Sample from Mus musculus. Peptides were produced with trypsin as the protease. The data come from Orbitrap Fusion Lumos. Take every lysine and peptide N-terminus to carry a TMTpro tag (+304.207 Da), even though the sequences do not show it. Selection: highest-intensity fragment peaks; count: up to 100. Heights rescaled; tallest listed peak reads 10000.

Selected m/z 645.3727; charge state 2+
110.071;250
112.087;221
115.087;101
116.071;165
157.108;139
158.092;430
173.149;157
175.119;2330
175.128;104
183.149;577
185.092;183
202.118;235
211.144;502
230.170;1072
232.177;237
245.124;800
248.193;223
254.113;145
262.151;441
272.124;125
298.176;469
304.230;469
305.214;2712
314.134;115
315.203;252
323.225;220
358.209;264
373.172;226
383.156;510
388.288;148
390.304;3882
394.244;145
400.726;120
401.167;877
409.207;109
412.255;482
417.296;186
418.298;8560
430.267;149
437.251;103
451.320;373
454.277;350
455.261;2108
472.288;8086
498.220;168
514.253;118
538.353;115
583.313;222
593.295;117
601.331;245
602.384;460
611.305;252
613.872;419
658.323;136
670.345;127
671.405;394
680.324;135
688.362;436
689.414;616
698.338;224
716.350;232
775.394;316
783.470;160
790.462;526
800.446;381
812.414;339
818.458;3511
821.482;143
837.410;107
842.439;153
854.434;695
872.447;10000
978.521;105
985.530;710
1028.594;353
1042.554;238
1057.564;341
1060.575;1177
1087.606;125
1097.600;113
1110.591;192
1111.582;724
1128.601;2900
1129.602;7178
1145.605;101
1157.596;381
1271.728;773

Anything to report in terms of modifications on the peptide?
Negative.

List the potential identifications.
LPSSEPLSR, probability 0.99

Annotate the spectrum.
872.447 (y8) | 418.298 (b1) | 472.288 (y4) | 390.304 (a1) | 818.458 (b5) | 305.214 (tag ion) | 175.119 (y1) | 455.261 (y4-NH3) | 401.167 (internal PSSE) | 245.124 (y2-NH3) | 854.434 (y8-H2O) | 689.414 (b4) | 183.149 (internal PL-CO) | 790.462 (a5) | 211.144 (internal PL) | 298.176 (internal PLS) | 602.384 (b3) | 262.151 (y2) | 688.362 (y6) | 158.092 (y1-NH3) | 671.405 (b4-H2O) | 800.446 (b5-H2O) | 1028.594 (b7) | 454.277 (y4-H2O) | 775.394 (y7) | 358.209 (y3-NH3) | 611.305 (internal PSSEPL) | 601.331 (y5) | 112.087 (imm R-NH3) | 185.092 (internal PS) | 498.220 (internal PSSEP) | 254.113 (internal PSS-H2O) | 157.108 (y1-H2O) | 272.124 (internal PSS) | 314.134 (internal SEP)

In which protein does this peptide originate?
Sarcospan (Sspn, Q62147), residues 139 to 147.

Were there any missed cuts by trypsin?
None.